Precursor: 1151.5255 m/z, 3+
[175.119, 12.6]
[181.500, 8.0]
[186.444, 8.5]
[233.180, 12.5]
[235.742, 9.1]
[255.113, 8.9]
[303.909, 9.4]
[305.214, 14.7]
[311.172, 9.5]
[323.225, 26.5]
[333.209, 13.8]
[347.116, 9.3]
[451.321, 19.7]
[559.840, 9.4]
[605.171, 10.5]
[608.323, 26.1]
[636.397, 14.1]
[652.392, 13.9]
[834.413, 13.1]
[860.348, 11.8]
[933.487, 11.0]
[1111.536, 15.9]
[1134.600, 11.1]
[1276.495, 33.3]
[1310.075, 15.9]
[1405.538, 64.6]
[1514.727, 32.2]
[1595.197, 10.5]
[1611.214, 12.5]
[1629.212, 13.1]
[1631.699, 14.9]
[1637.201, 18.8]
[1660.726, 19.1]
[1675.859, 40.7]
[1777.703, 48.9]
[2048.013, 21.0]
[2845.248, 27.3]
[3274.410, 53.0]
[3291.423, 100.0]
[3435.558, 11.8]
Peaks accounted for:
* 1405.54 = y13+
* 1777.70 = y17+
* 1675.86 = b12+
* 1276.50 = y12+
* 2845.25 = y26+
* 608.32 = b3+
* 2048.01 = b16+
* 1310.08 = y24++
* 305.21 = whole tag
* 834.41 = b5+
* 175.12 = y1+
* 860.35 = y8+
* 933.49 = b6+
Plausible peptides:
* (tmtpro)-SSEPEVFVRPQDSIGDEASEEM(diox)SSSSSSR (35%)
* other (65%)
Measured neutral mass: 3451.555 Da

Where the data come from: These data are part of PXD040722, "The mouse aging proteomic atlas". The sample derives from Mus musculus. Experimental condition: strain: C57BL/6J; genotype: wild type; mixed in run: ages 6, 15, 24 and 30 months. The peptides come from proteins digested with trypsin. Instrument used: Orbitrap Fusion Lumos.